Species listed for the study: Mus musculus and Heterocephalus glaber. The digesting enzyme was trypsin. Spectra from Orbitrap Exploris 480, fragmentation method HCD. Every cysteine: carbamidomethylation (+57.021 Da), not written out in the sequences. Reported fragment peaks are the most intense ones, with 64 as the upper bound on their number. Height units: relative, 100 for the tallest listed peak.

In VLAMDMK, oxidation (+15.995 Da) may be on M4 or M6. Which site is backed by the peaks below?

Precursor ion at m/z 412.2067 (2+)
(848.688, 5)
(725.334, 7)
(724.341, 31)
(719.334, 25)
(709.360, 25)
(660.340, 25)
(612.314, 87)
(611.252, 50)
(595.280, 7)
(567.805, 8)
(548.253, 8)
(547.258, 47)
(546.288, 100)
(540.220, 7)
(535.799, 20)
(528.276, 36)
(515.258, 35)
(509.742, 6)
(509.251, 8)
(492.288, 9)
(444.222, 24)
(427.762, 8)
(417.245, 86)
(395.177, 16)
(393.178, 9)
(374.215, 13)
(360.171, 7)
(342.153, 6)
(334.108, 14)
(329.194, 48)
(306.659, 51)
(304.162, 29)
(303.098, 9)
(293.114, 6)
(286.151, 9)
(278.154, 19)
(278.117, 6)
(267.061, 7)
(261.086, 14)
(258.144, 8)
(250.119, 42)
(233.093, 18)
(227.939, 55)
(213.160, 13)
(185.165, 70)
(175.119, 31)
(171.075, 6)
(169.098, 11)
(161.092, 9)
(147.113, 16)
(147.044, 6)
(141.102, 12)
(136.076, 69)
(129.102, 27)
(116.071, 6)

With the modification at M4, the peptide reads VLAM(+15.99)DMK. M4, not M6, is consistent with y2 at 278.154 and y3 at 393.178.

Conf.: confident
Explained peaks:
y1 147.113
y2 278.154
y3 393.178
y4 540.220
y5 611.252
y6 724.341
b2 213.160
y1-H2O 129.102
y5-CH4SO 547.258
y6-CH4SO 660.340
a2 185.165